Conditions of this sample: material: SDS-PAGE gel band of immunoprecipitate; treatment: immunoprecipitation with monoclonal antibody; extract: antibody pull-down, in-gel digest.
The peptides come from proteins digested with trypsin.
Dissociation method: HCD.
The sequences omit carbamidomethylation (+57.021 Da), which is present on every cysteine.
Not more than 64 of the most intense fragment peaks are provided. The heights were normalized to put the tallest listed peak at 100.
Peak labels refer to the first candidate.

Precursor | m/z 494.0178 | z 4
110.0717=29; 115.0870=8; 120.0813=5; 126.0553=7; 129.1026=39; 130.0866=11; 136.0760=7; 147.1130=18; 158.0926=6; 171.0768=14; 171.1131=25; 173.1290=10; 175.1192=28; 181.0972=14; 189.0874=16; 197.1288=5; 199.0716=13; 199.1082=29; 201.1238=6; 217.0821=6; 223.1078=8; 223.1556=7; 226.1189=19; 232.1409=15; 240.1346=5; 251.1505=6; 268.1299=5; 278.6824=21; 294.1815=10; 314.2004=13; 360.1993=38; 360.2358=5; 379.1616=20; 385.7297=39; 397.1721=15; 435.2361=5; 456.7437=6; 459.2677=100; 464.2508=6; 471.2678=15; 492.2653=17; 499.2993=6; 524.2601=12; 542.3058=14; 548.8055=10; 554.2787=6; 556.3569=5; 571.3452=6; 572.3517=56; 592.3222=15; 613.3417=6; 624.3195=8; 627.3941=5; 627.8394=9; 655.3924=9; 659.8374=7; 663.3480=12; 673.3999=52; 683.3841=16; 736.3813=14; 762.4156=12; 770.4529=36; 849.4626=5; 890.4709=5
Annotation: no assignments
Best match: unidentified